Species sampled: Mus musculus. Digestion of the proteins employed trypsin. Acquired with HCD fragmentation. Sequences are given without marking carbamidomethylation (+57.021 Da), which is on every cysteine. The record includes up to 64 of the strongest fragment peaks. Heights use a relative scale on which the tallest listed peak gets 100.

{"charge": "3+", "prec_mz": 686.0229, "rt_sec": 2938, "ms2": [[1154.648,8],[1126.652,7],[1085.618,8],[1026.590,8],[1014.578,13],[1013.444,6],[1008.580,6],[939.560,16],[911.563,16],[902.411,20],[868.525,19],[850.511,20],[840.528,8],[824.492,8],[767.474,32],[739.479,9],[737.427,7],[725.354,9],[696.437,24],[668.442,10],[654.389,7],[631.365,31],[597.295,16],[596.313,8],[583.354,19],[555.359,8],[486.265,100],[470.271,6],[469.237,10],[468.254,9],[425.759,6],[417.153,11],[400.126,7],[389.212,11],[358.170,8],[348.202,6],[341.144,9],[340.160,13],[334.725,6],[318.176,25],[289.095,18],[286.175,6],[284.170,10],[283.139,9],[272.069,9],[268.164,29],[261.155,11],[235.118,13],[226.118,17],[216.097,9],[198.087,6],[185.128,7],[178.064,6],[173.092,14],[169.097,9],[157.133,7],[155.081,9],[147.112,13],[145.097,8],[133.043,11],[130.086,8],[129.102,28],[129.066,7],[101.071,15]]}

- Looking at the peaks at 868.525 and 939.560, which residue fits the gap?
  The interval measures 71.035 and matches alanine (A), residue mass 71.037.

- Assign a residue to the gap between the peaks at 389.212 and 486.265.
  The gap amounts to 97.053; the matching residue is proline (P) at residue mass 97.053.

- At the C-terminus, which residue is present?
  The residue is lysine (K).

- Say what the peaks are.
  147.112: y1 +K, 261.155: y2 +N, 318.176: y3 +G, 389.212: y4 +A, 486.265: y5 +P, 902.411: y8 +CQQ, 470.271: b4, 583.354: b5 +L, 696.437: b6 +L, 767.474: b7 +A, 868.525: b8 +T, 939.560: b9 +A, 1026.590: b10 +S, 1154.648: b11 +Q, 129.102: y1-H2O, 130.086: y1-NH3, 469.237: y5-NH3, 597.295: y6-NH3, 725.354: y7-NH3, 1013.444: y9-NH3, 850.511: b8-H2O, 425.759: b8-H2O++, 1008.580: b10-H2O, 555.359: a5, 668.442: a6, 739.479: a7, 840.528: a8, 911.563: a9, 1126.652: a11, 129.066: int(AG), 145.097: int(AT-CO), 155.081: int(AT-H2O), 157.133: int(AL-CO), 169.097: int(PA), 173.092: int(AT), 185.128: int(AL), 198.087: int(SQ-H2O), 216.097: int(SQ), 226.118: int(QP), 268.164: int(LAT-H2O), 286.175: int(LAT), 289.095: int(QC), 340.160: int(PAGN), 417.153: int(QCQ), 101.071: immonium Q, 133.043: immonium C(cam)

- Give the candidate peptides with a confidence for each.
  LERALLATASQCQQPAGNK
ID confidence: firm, 99%

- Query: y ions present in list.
  y1, y2, y3, y4, y5 and y8.

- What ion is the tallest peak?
  The ion observed at m/z 486.265 is y5. It represents the last 5 residues (PAGNK), charge 1+.